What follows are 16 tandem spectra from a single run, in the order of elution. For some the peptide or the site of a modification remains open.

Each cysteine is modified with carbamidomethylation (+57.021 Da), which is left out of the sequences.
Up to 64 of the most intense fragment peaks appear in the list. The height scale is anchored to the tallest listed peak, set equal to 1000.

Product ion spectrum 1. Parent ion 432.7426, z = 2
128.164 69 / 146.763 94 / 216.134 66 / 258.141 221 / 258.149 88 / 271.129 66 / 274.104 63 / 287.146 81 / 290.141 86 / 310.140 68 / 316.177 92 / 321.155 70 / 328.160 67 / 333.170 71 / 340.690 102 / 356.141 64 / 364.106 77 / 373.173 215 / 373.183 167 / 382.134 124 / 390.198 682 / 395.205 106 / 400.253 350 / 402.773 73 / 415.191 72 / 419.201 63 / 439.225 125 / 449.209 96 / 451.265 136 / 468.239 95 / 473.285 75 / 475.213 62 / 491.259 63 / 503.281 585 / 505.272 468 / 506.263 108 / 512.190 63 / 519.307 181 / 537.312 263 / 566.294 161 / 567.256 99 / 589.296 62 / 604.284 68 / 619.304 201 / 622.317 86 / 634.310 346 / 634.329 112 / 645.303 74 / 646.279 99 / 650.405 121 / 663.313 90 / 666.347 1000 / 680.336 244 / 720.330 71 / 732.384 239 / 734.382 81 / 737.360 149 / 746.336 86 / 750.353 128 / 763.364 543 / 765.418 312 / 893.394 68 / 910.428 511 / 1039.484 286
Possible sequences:
- VVYLNEK [85%]
Peak labels:
128.164 69 ? / 146.763 94 ? / 216.134 66 ? / 258.141 221 ? / 258.149 88 y(2)-H2O / 271.129 66 ? / 274.104 63 ? / 287.146 81 ? / 290.141 86 ? / 310.140 68 ? / 316.177 92 ? / 321.155 70 ? / 328.160 67 ? / 333.170 71 ? / 340.690 102 ? / 356.141 64 ? / 364.106 77 ? / 373.173 215 y(3)-NH3 / 373.183 167 ? / 382.134 124 ? / 390.198 682 y(3) / 395.205 106 ? / 400.253 350 ? / 402.773 73 ? / 415.191 72 ? / 419.201 63 ? / 439.225 125 ? / 449.209 96 ? / 451.265 136 ? / 468.239 95 ? / 473.285 75 ? / 475.213 62 ? / 491.259 63 ? / 503.281 585 y(4) / 505.272 468 ? / 506.263 108 ? / 512.190 63 ? / 519.307 181 ? / 537.312 263 ? / 566.294 161 ? / 567.256 99 ? / 589.296 62 ? / 604.284 68 ? / 619.304 201 ? / 622.317 86 ? / 634.310 346 ? / 634.329 112 ? / 645.303 74 ? / 646.279 99 ? / 650.405 121 ? / 663.313 90 ? / 666.347 1000 y(5) / 680.336 244 ? / 720.330 71 ? / 732.384 239 ? / 734.382 81 ? / 737.360 149 ? / 746.336 86 ? / 750.353 128 ? / 763.364 543 ? / 765.418 312 y(6) / 893.394 68 ? / 910.428 511 ? / 1039.484 286 ?

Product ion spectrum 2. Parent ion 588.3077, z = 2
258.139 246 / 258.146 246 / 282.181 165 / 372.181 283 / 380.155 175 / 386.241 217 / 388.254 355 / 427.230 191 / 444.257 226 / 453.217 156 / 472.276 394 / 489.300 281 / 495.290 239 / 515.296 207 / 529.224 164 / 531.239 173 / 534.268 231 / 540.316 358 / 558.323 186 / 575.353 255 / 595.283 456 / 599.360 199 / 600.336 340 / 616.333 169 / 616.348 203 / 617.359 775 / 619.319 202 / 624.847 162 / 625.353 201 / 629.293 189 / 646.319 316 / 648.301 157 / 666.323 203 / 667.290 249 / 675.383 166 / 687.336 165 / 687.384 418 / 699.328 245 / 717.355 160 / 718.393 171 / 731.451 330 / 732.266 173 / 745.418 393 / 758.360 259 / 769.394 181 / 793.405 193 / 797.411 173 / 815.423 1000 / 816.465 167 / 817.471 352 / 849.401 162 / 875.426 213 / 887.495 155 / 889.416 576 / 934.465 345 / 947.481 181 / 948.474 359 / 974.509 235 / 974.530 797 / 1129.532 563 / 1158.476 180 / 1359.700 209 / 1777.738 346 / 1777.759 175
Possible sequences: no reliable match

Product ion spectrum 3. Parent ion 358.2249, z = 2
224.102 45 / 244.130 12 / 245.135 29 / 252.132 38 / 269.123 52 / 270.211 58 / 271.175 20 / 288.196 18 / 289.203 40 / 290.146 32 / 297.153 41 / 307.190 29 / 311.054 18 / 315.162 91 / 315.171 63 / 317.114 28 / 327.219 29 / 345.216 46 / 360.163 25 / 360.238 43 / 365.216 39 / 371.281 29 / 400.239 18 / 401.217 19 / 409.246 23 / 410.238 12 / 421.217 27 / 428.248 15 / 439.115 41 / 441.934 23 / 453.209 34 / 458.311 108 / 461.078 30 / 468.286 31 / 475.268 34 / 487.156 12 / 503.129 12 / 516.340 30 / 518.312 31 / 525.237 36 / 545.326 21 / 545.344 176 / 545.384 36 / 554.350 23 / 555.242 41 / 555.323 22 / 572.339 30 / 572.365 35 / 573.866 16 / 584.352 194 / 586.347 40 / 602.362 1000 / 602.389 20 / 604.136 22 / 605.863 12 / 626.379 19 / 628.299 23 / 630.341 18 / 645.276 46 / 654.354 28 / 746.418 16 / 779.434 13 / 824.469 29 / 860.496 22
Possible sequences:
- IGSVAIR [70%]
Peak labels:
224.102 45 ? / 244.130 12 int GSV / 245.135 29 ? / 252.132 38 ? / 269.123 52 ? / 270.211 58 ? / 271.175 20 y(2)-NH3 / 288.196 18 ? / 289.203 40 ? / 290.146 32 ? / 297.153 41 ? / 307.190 29 ? / 311.054 18 ? / 315.162 91 ? / 315.171 63 ? / 317.114 28 ? / 327.219 29 ? / 345.216 46 ? / 360.163 25 ? / 360.238 43 ? / 365.216 39 ? / 371.281 29 ? / 400.239 18 ? / 401.217 19 ? / 409.246 23 ? / 410.238 12 b(5)-H2O / 421.217 27 ? / 428.248 15 b(5) / 439.115 41 ? / 441.934 23 ? / 453.209 34 ? / 458.311 108 y(4) / 461.078 30 ? / 468.286 31 ? / 475.268 34 ? / 487.156 12 ? / 503.129 12 ? / 516.340 30 ? / 518.312 31 ? / 525.237 36 ? / 545.326 21 ? / 545.344 176 y(5) / 545.384 36 ? / 554.350 23 ? / 555.242 41 ? / 555.323 22 ? / 572.339 30 ? / 572.365 35 ? / 573.866 16 ? / 584.352 194 y(6)-H2O / 586.347 40 ? / 602.362 1000 y(6) / 602.389 20 ? / 604.136 22 ? / 605.863 12 ? / 626.379 19 ? / 628.299 23 ? / 630.341 18 ? / 645.276 46 ? / 654.354 28 ? / 746.418 16 ? / 779.434 13 ? / 824.469 29 ? / 860.496 22 ?

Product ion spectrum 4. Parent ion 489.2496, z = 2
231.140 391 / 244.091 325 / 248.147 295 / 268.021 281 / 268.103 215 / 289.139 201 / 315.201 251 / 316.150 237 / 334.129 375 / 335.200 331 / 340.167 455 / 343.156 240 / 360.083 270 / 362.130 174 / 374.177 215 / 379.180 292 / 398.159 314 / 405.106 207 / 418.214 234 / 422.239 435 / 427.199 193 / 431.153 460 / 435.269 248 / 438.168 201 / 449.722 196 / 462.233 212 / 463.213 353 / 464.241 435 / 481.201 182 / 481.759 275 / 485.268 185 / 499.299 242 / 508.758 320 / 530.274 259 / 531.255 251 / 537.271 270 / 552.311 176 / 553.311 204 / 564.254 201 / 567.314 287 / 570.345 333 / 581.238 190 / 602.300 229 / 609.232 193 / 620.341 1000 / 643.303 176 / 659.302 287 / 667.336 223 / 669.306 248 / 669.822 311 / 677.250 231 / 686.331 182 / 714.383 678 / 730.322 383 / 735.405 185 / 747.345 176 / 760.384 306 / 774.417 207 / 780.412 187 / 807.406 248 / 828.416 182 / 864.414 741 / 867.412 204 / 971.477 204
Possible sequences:
- IDEWVSTK [45%]
Peak labels:
231.140 391 ? / 244.091 325 ? / 248.147 295 ? / 268.021 281 ? / 268.103 215 ? / 289.139 201 ? / 315.201 251 ? / 316.150 237 ? / 334.129 375 ? / 335.200 331 ? / 340.167 455 ? / 343.156 240 ? / 360.083 270 ? / 362.130 174 ? / 374.177 215 ? / 379.180 292 ? / 398.159 314 ? / 405.106 207 ? / 418.214 234 ? / 422.239 435 ? / 427.199 193 ? / 431.153 460 ? / 435.269 248 ? / 438.168 201 ? / 449.722 196 ? / 462.233 212 ? / 463.213 353 ? / 464.241 435 ? / 481.201 182 ? / 481.759 275 ? / 485.268 185 ? / 499.299 242 ? / 508.758 320 ? / 530.274 259 ? / 531.255 251 ? / 537.271 270 ? / 552.311 176 ? / 553.311 204 ? / 564.254 201 ? / 567.314 287 ? / 570.345 333 ? / 581.238 190 ? / 602.300 229 ? / 609.232 193 ? / 620.341 1000 y(5) / 643.303 176 b(5) / 659.302 287 ? / 667.336 223 ? / 669.306 248 ? / 669.822 311 ? / 677.250 231 ? / 686.331 182 ? / 714.383 678 ? / 730.322 383 ? / 735.405 185 ? / 747.345 176 ? / 760.384 306 ? / 774.417 207 ? / 780.412 187 ? / 807.406 248 ? / 828.416 182 ? / 864.414 741 y(7) / 867.412 204 ? / 971.477 204 ?

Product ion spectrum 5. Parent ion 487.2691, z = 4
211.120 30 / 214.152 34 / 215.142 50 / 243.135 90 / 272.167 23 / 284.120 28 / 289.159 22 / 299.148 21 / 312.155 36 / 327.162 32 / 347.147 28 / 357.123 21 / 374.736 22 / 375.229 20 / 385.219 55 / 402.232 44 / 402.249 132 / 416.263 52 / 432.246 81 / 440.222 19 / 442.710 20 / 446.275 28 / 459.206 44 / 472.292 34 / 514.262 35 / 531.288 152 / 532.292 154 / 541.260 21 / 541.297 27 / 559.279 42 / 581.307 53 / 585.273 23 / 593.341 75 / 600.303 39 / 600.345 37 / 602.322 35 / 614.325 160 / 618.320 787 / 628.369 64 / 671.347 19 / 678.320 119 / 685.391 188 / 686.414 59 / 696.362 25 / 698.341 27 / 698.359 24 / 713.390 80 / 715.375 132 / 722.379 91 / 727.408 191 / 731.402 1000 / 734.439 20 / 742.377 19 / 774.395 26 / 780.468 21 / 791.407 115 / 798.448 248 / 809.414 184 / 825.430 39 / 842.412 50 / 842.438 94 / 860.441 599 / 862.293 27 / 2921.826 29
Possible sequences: no peptide assigned

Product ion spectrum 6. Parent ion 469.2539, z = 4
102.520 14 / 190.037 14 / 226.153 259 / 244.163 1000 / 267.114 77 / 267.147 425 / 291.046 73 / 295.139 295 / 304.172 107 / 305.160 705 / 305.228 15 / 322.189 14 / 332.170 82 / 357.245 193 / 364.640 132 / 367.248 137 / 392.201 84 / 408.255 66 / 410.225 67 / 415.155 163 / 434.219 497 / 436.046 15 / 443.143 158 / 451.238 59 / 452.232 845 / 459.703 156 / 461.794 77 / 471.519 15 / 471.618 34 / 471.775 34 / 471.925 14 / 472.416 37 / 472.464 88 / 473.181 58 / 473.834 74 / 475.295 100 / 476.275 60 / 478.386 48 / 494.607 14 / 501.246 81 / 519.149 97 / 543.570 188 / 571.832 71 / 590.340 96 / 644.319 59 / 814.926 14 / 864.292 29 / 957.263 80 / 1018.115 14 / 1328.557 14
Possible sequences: not identified

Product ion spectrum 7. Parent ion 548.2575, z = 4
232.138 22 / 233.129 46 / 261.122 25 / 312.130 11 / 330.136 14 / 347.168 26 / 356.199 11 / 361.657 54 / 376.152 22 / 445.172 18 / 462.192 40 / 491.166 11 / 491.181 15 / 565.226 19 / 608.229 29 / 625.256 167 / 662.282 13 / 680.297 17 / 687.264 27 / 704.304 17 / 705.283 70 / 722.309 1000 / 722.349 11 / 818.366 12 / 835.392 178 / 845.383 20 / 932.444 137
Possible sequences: no peptide assigned
Some peaks fit a peptide that may have been co-isolated: YPIPYDDGR [z=2] - 232.14 = y(2) | 261.12 = b(2) | 347.17 = y(3) | 462.19 = y(4) | 625.26 = y(5) | 722.31 = y(6) | 835.39 = y(7) | 932.44 = y(8)

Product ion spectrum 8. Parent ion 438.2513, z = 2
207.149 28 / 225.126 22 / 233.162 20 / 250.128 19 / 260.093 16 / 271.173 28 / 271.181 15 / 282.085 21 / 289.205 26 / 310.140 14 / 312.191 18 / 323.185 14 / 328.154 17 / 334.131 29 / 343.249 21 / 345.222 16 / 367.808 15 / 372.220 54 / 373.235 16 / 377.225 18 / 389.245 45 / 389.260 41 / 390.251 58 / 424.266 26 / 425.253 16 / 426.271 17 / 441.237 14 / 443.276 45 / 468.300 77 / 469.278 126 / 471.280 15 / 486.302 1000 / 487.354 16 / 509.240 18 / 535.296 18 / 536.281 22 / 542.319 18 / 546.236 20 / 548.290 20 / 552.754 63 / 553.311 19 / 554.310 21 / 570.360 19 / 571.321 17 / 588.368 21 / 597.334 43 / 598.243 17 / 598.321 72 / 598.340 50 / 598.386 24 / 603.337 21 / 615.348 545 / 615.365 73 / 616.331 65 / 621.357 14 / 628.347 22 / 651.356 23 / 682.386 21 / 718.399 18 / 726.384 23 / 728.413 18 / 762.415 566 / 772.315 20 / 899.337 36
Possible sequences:
- LFEPTIR [95%]
Peak labels:
207.149 28 ? / 225.126 22 ? / 233.162 20 a(2) / 250.128 19 ? / 260.093 16 ? / 271.173 28 y(2)-NH3 / 271.181 15 ? / 282.085 21 ? / 289.205 26 ? / 310.140 14 ? / 312.191 18 int PTI / 323.185 14 ? / 328.154 17 ? / 334.131 29 ? / 343.249 21 ? / 345.222 16 ? / 367.808 15 ? / 372.220 54 y(3)-NH3 / 373.235 16 ? / 377.225 18 ? / 389.245 45 y(3) / 389.260 41 ? / 390.251 58 ? / 424.266 26 ? / 425.253 16 ? / 426.271 17 ? / 441.237 14 int EPTI / 443.276 45 ? / 468.300 77 y(4)-H2O / 469.278 126 y(4)-NH3 / 471.280 15 ? / 486.302 1000 y(4) / 487.354 16 ? / 509.240 18 ? / 535.296 18 ? / 536.281 22 ? / 542.319 18 ? / 546.236 20 ? / 548.290 20 ? / 552.754 63 ? / 553.311 19 ? / 554.310 21 ? / 570.360 19 ? / 571.321 17 ? / 588.368 21 ? / 597.334 43 y(5)-H2O / 598.243 17 ? / 598.321 72 y(5)-NH3 / 598.340 50 ? / 598.386 24 ? / 603.337 21 ? / 615.348 545 y(5) / 615.365 73 ? / 616.331 65 ? / 621.357 14 ? / 628.347 22 ? / 651.356 23 ? / 682.386 21 ? / 718.399 18 ? / 726.384 23 ? / 728.413 18 ? / 762.415 566 y(6) / 772.315 20 ? / 899.337 36 ?

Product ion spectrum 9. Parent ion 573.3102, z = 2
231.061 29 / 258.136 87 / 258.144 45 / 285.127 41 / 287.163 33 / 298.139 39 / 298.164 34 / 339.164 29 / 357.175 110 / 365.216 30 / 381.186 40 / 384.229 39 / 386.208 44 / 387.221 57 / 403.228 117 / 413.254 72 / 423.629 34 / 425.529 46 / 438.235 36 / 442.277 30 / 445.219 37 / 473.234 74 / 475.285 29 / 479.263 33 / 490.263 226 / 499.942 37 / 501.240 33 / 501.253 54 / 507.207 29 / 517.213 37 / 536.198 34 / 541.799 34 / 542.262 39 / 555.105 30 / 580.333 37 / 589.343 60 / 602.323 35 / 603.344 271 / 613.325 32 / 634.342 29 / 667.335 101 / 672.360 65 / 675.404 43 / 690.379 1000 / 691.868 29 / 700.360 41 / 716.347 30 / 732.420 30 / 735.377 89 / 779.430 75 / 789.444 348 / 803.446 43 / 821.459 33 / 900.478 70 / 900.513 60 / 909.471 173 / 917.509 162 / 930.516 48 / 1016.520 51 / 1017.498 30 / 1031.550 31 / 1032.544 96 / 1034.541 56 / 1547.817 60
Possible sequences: unassigned

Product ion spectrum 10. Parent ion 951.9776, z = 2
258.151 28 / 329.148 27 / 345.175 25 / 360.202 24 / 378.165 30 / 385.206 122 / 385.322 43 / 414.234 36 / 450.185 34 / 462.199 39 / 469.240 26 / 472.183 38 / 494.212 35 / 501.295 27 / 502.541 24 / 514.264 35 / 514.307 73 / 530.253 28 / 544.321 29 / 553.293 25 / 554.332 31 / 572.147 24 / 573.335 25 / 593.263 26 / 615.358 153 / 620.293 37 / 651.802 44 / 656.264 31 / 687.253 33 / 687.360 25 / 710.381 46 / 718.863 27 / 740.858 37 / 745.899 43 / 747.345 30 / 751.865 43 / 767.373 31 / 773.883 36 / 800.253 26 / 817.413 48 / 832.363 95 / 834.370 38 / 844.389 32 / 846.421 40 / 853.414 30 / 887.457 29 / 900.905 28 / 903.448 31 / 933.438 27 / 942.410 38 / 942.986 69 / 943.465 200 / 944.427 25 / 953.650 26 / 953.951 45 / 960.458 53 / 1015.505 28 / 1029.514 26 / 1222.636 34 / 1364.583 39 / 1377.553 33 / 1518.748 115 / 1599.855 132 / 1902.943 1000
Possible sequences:
- EGVVPSNFIKPDTEGDAK [55%]
Peak labels:
258.151 28 ? / 329.148 27 ? / 345.175 25 ? / 360.202 24 ? / 378.165 30 ? / 385.206 122 b(4) / 385.322 43 ? / 414.234 36 ? / 450.185 34 ? / 462.199 39 ? / 469.240 26 ? / 472.183 38 ? / 494.212 35 ? / 501.295 27 ? / 502.541 24 ? / 514.264 35 ? / 514.307 73 ? / 530.253 28 ? / 544.321 29 ? / 553.293 25 ? / 554.332 31 ? / 572.147 24 ? / 573.335 25 ? / 593.263 26 ? / 615.358 153 ? / 620.293 37 y(6) / 651.802 44 ? / 656.264 31 ? / 687.253 33 ? / 687.360 25 ? / 710.381 46 ? / 718.863 27 ? / 740.858 37 ? / 745.899 43 ? / 747.345 30 ? / 751.865 43 ? / 767.373 31 ? / 773.883 36 ? / 800.253 26 ? / 817.413 48 ? / 832.363 95 y(8) / 834.370 38 ? / 844.389 32 ? / 846.421 40 ? / 853.414 30 ? / 887.457 29 y(17) 2+ / 900.905 28 ? / 903.448 31 ? / 933.438 27 ? / 942.410 38 ? / 942.986 69 parent-H2O 2+ / 943.465 200 parent-NH3 2+ / 944.427 25 ? / 953.650 26 ? / 953.951 45 ? / 960.458 53 y(9) / 1015.505 28 ? / 1029.514 26 ? / 1222.636 34 ? / 1364.583 39 ? / 1377.553 33 ? / 1518.748 115 y(14) / 1599.855 132 ? / 1902.943 1000 parent

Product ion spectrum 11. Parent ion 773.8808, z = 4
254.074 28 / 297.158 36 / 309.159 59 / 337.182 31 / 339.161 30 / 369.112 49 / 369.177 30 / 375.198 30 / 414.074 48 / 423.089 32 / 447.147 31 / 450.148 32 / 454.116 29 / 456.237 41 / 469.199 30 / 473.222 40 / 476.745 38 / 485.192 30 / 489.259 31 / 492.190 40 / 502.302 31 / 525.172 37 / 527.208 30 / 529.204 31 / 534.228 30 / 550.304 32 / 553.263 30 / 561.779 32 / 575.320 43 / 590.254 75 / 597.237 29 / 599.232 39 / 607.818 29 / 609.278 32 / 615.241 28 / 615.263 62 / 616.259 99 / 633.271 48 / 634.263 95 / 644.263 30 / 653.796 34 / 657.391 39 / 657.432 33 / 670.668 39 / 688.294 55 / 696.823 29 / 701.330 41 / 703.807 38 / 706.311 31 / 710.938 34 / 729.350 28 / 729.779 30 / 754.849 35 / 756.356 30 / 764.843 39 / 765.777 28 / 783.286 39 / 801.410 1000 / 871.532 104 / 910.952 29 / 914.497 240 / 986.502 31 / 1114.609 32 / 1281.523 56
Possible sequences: no reliable match
Some peaks fit a peptide that may have been co-isolated: ACSNSLLPESIEAR [z=2] - 375.20 = y(3) | 633.27 = b(6) | 801.41 = y(7) | 914.50 = y(8) | 1114.61 = y(10)

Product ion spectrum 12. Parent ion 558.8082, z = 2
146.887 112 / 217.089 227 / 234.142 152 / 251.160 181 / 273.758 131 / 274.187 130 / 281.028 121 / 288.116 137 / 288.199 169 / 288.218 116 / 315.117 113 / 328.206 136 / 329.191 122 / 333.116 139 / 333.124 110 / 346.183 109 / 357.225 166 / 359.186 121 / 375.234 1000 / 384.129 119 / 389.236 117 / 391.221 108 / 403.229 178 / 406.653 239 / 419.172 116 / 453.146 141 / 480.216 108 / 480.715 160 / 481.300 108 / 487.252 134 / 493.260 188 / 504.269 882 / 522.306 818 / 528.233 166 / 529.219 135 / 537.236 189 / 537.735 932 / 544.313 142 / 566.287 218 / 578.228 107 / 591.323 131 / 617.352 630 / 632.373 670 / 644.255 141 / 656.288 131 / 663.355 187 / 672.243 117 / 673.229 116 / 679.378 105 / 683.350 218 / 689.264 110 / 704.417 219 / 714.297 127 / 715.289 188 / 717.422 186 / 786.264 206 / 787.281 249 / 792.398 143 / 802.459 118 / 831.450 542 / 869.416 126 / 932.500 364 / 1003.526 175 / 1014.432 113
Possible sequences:
- LATDVLDIEK [85%]
Peak labels:
146.887 112 ? / 217.089 227 ? / 234.142 152 ? / 251.160 181 ? / 273.758 131 ? / 274.187 130 ? / 281.028 121 ? / 288.116 137 ? / 288.199 169 ? / 288.218 116 ? / 315.117 113 ? / 328.206 136 ? / 329.191 122 ? / 333.116 139 ? / 333.124 110 ? / 346.183 109 ? / 357.225 166 ? / 359.186 121 ? / 375.234 1000 ? / 384.129 119 ? / 389.236 117 y(3) / 391.221 108 ? / 403.229 178 ? / 406.653 239 ? / 419.172 116 ? / 453.146 141 ? / 480.216 108 ? / 480.715 160 ? / 481.300 108 ? / 487.252 134 ? / 493.260 188 y(9)-H2O 2+ / 504.269 882 y(4) / 522.306 818 ? / 528.233 166 ? / 529.219 135 ? / 537.236 189 ? / 537.735 932 ? / 544.313 142 ? / 566.287 218 ? / 578.228 107 ? / 591.323 131 ? / 617.352 630 y(5) / 632.373 670 ? / 644.255 141 ? / 656.288 131 ? / 663.355 187 ? / 672.243 117 ? / 673.229 116 ? / 679.378 105 ? / 683.350 218 ? / 689.264 110 ? / 704.417 219 ? / 714.297 127 ? / 715.289 188 ? / 717.422 186 ? / 786.264 206 ? / 787.281 249 ? / 792.398 143 ? / 802.459 118 ? / 831.450 542 y(7) / 869.416 126 ? / 932.500 364 y(8) / 1003.526 175 y(9) / 1014.432 113 ?

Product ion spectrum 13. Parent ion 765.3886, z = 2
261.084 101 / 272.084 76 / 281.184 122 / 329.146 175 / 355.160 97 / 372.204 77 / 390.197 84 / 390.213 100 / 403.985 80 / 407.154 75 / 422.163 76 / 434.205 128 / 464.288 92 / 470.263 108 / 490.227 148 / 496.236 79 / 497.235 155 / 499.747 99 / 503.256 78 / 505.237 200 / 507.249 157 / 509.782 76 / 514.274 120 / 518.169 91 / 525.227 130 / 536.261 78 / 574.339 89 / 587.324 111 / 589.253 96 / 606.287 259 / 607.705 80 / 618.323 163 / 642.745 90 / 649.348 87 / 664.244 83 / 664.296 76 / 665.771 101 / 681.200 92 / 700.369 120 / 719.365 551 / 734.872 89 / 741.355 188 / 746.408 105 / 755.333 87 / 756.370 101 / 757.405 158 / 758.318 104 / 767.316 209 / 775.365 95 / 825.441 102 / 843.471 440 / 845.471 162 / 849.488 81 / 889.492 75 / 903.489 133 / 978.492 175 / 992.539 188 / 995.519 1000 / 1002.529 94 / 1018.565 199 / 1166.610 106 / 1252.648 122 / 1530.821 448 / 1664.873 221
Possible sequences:
- YNSGIYLLNESTR [90%]
Peak labels:
261.084 101 b(2)-NH3 / 272.084 76 ? / 281.184 122 ? / 329.146 175 ? / 355.160 97 ? / 372.204 77 ? / 390.197 84 ? / 390.213 100 ? / 403.985 80 ? / 407.154 75 ? / 422.163 76 b(4) / 434.205 128 ? / 464.288 92 ? / 470.263 108 int LLNE / 490.227 148 ? / 496.236 79 ? / 497.235 155 ? / 499.747 99 ? / 503.256 78 ? / 505.237 200 ? / 507.249 157 ? / 509.782 76 ? / 514.274 120 ? / 518.169 91 ? / 525.227 130 ? / 536.261 78 ? / 574.339 89 ? / 587.324 111 ? / 589.253 96 y(5)-NH3 / 606.287 259 y(5) / 607.705 80 ? / 618.323 163 y(11)-NH3 2+ / 642.745 90 ? / 649.348 87 ? / 664.244 83 ? / 664.296 76 ? / 665.771 101 ? / 681.200 92 ? / 700.369 120 ? / 719.365 551 y(6) / 734.872 89 ? / 741.355 188 ? / 746.408 105 ? / 755.333 87 ? / 756.370 101 parent-H2O 2+ / 757.405 158 ? / 758.318 104 ? / 767.316 209 ? / 775.365 95 ? / 825.441 102 ? / 843.471 440 ? / 845.471 162 ? / 849.488 81 ? / 889.492 75 ? / 903.489 133 ? / 978.492 175 y(8)-NH3 / 992.539 188 ? / 995.519 1000 y(8) / 1002.529 94 ? / 1018.565 199 ? / 1166.610 106 ? / 1252.648 122 y(11) / 1530.821 448 ? / 1664.873 221 ?

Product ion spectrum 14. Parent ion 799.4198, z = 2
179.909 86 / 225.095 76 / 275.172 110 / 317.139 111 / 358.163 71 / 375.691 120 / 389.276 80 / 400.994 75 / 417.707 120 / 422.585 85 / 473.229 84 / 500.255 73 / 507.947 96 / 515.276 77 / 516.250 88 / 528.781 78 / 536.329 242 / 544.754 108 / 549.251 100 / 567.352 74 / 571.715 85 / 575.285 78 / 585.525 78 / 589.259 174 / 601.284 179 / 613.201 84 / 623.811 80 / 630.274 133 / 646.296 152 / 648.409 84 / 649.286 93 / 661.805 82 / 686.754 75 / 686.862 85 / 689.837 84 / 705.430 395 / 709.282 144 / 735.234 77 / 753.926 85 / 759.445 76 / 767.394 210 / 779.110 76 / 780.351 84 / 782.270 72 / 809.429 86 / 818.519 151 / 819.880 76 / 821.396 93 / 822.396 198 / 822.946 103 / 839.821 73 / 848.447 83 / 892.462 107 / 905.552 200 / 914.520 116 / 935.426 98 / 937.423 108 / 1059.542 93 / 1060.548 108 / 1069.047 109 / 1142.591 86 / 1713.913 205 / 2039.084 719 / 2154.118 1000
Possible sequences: no reliable match

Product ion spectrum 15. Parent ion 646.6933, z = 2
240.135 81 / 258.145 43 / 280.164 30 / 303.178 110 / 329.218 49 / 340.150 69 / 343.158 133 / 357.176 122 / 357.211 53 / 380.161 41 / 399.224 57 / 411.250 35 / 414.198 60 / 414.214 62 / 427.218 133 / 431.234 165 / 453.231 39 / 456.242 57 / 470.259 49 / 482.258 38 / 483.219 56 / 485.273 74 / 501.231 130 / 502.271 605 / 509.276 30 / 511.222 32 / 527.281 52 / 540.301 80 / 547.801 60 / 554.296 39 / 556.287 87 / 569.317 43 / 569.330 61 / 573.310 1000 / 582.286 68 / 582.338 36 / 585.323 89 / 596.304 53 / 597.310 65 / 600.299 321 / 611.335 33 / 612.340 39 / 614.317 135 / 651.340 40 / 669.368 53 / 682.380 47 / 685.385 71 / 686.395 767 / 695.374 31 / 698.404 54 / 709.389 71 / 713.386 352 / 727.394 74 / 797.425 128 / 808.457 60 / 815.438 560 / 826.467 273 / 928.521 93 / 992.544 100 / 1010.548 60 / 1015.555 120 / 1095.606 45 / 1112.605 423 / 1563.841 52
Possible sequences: unassigned

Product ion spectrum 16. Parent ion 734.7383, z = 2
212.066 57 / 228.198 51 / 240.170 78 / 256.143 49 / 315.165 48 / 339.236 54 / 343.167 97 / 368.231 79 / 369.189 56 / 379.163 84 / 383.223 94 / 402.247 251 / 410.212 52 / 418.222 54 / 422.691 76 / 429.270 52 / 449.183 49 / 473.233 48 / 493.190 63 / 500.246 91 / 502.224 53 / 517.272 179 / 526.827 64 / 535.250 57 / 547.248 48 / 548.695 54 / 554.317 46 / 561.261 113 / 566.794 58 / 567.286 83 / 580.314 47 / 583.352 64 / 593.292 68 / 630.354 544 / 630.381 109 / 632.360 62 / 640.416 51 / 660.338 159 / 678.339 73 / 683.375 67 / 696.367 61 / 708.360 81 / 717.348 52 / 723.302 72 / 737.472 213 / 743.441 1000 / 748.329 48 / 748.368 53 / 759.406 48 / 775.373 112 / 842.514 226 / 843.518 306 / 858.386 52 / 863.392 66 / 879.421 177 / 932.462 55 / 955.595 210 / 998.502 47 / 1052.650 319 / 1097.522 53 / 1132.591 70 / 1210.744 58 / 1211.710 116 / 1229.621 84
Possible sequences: unknown

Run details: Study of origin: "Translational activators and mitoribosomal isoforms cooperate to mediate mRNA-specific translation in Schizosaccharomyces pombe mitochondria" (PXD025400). The analysed material came from Schizosaccharomyces pombe 927. Conditions of this sample: material: mitochondria; extract: anti-cMyc immunoprecipitate. The proteins had been digested by trypsin. The mass spectrometer used for acquisition was timsTOF Pro.